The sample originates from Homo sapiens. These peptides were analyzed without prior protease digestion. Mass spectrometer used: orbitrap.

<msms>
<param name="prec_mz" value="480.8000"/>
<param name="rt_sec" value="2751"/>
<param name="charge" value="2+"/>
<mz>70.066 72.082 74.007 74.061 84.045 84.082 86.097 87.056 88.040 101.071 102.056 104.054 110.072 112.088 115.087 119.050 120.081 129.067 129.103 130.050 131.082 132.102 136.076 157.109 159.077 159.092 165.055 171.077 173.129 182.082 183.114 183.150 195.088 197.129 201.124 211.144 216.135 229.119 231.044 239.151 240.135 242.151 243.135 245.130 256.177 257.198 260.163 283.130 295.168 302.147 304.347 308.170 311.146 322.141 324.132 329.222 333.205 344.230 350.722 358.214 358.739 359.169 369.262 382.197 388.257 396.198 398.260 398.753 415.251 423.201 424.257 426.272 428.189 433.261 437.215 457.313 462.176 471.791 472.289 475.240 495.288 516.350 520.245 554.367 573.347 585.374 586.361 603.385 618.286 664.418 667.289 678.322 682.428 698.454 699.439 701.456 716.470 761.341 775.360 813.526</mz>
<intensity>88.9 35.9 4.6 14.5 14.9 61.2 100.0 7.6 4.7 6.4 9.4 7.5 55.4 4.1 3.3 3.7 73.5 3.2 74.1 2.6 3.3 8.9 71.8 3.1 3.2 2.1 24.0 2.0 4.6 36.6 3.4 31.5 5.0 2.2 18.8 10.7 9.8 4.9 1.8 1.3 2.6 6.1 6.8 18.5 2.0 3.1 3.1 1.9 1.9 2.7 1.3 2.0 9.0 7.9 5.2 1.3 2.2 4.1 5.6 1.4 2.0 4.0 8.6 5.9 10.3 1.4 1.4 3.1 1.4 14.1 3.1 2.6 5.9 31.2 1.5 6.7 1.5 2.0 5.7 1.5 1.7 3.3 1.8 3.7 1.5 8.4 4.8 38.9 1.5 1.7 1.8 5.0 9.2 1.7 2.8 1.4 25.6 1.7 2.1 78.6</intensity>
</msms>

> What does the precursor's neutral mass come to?
Using (m/z − 1.00728) × 2, the mass is 959.585 Da.

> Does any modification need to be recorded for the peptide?
Negative.

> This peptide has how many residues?
Residues: 8.

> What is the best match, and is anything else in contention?
FPISKKQL
ID confidence: 99%

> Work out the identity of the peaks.
86.097: imm L/I
70.066: imm P
813.526: y7
120.081: imm F
84.082: imm K-17
603.385: y5
183.150: internal PI-28
716.470: y6
201.124: internal IS
245.130: b2
84.045: imm Q-17
211.144: internal PI
388.257: y3
216.135: internal SK
682.428: internal PISKKQ
132.102: y1
585.374: y5-18
243.135: y2-17
457.313: internal ISKK
101.071: imm Q
242.151: y2-18
472.289: prec-17^2+
586.361: y5-17
173.129: internal IS-28
344.230: internal SKK
554.367: internal PISKK
183.114: internal IS-18
516.350: y4
257.198: internal KK
398.753: y7-17^2+
260.163: y2
699.439: y6-17
426.272: internal PISK
471.791: prec-18^2+
358.739: y6^2+
698.454: y6-18
573.347: b5
415.251: b7^2+
398.260: y7-18^2+
358.214: b3
329.222: internal ISK

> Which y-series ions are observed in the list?
y1, y2, y3, y4, y5, y6 and y7.